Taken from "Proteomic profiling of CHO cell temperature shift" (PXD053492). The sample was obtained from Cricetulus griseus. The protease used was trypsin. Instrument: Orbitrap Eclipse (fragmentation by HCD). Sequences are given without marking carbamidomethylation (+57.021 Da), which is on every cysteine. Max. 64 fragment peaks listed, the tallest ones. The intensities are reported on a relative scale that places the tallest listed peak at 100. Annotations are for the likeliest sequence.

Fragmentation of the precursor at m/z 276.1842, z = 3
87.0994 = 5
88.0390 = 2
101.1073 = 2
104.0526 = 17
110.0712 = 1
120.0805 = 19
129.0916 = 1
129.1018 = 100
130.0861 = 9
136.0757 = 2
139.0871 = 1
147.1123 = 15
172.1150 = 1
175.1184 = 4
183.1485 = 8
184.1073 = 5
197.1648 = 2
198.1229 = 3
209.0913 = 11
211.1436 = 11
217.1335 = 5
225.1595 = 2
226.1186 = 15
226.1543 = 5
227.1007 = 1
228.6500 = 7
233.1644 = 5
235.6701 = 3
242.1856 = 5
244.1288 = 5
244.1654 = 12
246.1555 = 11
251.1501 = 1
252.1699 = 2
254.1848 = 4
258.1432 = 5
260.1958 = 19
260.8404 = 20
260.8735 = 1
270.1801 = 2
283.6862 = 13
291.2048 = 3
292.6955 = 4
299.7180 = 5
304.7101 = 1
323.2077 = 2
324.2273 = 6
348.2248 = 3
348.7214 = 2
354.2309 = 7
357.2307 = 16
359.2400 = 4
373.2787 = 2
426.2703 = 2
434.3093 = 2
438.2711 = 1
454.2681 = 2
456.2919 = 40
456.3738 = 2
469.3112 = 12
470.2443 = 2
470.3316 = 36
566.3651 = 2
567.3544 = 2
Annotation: 147.1123: y1 | 260.1958: y2 | 373.2787: y3 | 470.3316: y4 | 235.6701: y4²⁺ | 299.7180: y5²⁺ | 357.2307: y6²⁺ | 454.2681: b4 | 567.3544: b5 | 129.1018: y1-H2O | 130.0861: y1-NH3 | 242.1856: y2-H2O | 291.2048: y5-NH3²⁺ | 348.2248: y6-H2O²⁺ | 348.7214: y6-NH3²⁺ | 426.2703: a4 | 270.1801: prec-H2O³⁺ | 324.2273: int. PIL | 88.0390: immonium D | 101.1073: immonium K
Assignment: IDKPILK
Chance of being right: 0.98
Other possibilities: none close
Modified residues: none
Monoisotopic mass: 825.5324 Da
Precursor error: -2.0 ppm
Matched intensity: 45%
Cleavages seen: 6 of 6
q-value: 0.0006
Residues the ladder does not order: none